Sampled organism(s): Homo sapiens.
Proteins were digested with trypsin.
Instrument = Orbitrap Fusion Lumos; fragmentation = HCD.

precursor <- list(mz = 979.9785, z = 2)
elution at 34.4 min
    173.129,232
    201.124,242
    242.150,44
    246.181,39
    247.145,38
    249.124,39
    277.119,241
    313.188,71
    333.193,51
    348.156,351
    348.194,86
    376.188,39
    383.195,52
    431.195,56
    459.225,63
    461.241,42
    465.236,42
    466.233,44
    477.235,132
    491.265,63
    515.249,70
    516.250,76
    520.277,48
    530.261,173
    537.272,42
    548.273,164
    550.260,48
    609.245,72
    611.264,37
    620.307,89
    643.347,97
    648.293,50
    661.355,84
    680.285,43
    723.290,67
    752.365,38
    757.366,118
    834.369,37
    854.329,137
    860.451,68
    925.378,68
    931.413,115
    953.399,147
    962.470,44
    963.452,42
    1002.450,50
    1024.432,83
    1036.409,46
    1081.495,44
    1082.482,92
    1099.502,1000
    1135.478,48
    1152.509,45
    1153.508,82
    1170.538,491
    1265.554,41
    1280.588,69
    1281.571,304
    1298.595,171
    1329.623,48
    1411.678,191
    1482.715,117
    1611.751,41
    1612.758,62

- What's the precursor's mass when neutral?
  A neutral mass of 1957.942 Da follows from (m/z − 1.00728) × 2.

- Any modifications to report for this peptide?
  Yes. To be listed: propionamide on C11.

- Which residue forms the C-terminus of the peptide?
  K (lysine).

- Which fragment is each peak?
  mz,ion
246.18,y2 +VK
491.27,y4 +NM
620.31,y5 +E
757.37,y6 +H
931.41,y7 +C[Propionamide]
1002.45,y8 +A
1099.50,y9 +P
550.26,y9++
1170.54,y10 +A
1298.60,y11 +Q
1411.68,y12 +L
1482.72,y13 +A
1611.75,y14 +E
201.12,b2 +TV
348.19,b3 +F
477.24,b4 +E
548.27,b5 +A
661.36,b6 +L
860.45,b8 +QA
1081.50,y9-H2O
1082.48,y9-NH3
1153.51,y10-NH3
1280.59,y11-H2O
1281.57,y11-NH3
459.23,b4-H2O
530.26,b5-H2O
643.35,b6-H2O
173.13,a2
520.28,a5
242.15,int(LQ)
247.15,int(VF)
249.12,int(FE-CO)
277.12,int(FE)
313.19,int(ALQ)
348.16,int(FEA)
376.19,int(VFE)
461.24,int(FEAL)
609.25,int(PAC[Propionamide]HE)
723.29,int(PAC[Propionamide]HEN)
1612.76,y14 isotope

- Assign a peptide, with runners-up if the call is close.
  1. TVFEALQAPAC[Propionamide]HENMVK: 0.90

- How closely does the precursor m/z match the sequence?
  Taking 979.9768 as the calculated m/z, the error equals +1.8 ppm.